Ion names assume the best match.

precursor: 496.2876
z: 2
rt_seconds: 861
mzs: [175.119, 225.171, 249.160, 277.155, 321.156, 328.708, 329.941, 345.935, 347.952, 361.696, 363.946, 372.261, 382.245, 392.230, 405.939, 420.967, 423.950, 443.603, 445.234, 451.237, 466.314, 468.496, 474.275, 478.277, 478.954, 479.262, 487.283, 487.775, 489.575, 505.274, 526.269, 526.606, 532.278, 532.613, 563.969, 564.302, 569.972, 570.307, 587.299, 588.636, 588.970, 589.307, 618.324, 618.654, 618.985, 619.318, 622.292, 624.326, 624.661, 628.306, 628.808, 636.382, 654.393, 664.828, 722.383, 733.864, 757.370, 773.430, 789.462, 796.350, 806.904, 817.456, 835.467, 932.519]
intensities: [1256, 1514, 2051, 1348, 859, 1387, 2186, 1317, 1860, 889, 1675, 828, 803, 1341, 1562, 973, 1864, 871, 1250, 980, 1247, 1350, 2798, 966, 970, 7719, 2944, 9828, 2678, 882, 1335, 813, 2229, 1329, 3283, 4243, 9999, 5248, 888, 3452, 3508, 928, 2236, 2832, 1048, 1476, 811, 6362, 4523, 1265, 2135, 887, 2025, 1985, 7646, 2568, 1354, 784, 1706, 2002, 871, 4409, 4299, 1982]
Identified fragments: 487.78 (precursor-NH3(2+)) | 722.38 (y6) | 817.46 (b7) | 835.47 (y7) | 487.28 (precursor-H2O(2+)) | 654.39 (b6) | 789.46 (a7) | 175.12 (y1) | 466.31 (b4) | 361.70 (y6(2+)) | 636.38 (b6-H2O) | 321.16 (y2-NH3)
Peptide call: RLPVSTYR - 99%
Monoisotopic mass: 990.5611 Da; Error: -0.4 ppm; Intensity explained: 25%; Cleavages seen: 5 of 7; Observed mass: 990.561 Da; Residues the ladder does not order: P3-V4, S5-T6

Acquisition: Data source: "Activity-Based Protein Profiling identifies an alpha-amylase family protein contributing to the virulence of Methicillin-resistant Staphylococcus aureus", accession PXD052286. Sample: Staphylococcus aureus. Live cells labelled with biotinylated probes (2 µM) or DMSO, lysed in RIPA, streptavidin enrichment, on-bead trypsin digestion, C18 cleanup; nanoLC C18 60 min gradient, Orbitrap Exploris 480 DDA Top20; Proteome Discoverer 2.5. Sample conditions: strain: USA300 JE2; material: cells; medium: tryptic soy agar with 100 mM MgCl2; time: 24 h growth; extract: streptavidin enrichment of probe-labelled proteins. Digestion protease: trypsin. Precursor fragmentation: CID.